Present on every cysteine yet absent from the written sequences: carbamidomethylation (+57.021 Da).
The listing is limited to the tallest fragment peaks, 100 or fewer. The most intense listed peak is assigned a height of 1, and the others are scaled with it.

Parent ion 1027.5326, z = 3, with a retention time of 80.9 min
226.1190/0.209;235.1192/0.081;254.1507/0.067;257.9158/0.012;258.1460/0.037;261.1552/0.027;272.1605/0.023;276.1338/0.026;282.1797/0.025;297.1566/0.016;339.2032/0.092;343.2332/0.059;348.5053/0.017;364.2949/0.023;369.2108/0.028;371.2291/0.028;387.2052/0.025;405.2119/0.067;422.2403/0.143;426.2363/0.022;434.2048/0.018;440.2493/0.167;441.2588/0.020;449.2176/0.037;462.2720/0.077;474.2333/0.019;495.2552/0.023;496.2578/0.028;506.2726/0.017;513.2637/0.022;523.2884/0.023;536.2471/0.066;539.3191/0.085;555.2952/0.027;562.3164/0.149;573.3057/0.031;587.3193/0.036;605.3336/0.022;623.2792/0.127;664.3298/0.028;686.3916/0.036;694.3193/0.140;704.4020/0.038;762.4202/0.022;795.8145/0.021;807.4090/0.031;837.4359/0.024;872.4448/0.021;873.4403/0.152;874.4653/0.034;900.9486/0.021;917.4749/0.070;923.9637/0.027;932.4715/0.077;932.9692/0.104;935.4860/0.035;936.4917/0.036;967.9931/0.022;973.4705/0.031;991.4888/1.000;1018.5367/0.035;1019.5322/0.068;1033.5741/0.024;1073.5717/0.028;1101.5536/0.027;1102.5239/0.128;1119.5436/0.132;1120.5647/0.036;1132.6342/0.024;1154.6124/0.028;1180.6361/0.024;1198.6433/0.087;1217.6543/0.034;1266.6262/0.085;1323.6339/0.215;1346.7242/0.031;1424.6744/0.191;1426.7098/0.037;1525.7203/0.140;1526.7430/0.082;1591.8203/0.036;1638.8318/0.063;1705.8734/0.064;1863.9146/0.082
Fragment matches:
m/z 261.16: y2 +NK
m/z 449.22: y4 +GM
m/z 536.25: y5 +S
m/z 623.28: y6 +S
m/z 694.32: y7 +A
m/z 807.41: y8 +L
m/z 991.49: y10 +PS
m/z 1119.54: y11 +Q
m/z 1266.63: y12 +F
m/z 1323.63: y13 +G
m/z 1424.67: y14 +T
m/z 1525.72: y15 +T
m/z 1638.83: y16 +L
m/z 1863.91: y18 +PQ
m/z 932.47: y18++
m/z 967.99: y19++ +A
m/z 272.16: b3 +ISA
m/z 371.23: b4 +V
m/z 605.33: b6 +FS
m/z 704.40: b7 +V
m/z 935.49: b10 +SGS
m/z 973.47: y10-H2O
m/z 1101.55: y11-H2O
m/z 1102.52: y11-NH3
m/z 923.96: y18-NH3++
m/z 254.15: b3-H2O
m/z 587.32: b6-H2O
m/z 686.39: b7-H2O
m/z 917.47: b10-H2O
m/z 1198.64: b13-H2O
m/z 343.23: a4
m/z 226.12: internal PQ
m/z 258.15: internal SAV
m/z 276.13: internal FQ
m/z 282.18: internal PLA
m/z 297.16: internal APQ
m/z 339.20: internal PQL
m/z 369.21: internal SPLA
m/z 405.21: internal SAVF
m/z 426.24: internal QPSL
m/z 434.20: internal TGFQ
m/z 440.25: internal PQLT
m/z 932.97: y18++ isotope
m/z 936.49: b10 isotope
Sequence: ISAVFSVSGSPLAPQLTTGFQPSLASSGMNK selected as M+1
P(correct): 90%
Theoretical neutral mass: 3078.5696 Da
Matched intensity: 70%
Bonds covered: 20 of 30
Source protein: Zinc finger MYM-type protein 4 (ZMYM4, Q5VZL5)
Organism: Homo sapiens
Precursor neutral mass: 3079.576 Da (M+1 peak)

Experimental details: The sample comes from Homo sapiens. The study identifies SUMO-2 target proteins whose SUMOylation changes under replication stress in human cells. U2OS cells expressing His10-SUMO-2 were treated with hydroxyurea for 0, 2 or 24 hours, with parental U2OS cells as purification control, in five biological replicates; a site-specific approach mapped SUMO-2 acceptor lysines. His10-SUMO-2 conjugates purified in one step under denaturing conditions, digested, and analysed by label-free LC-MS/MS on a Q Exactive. Sample details: strain: U2OS; treatment: hydroxyurea; time: 2 h; extract: His10-SUMO-2 conjugate purification (denaturing). Digestion enzyme: trypsin. Frag. method: HCD.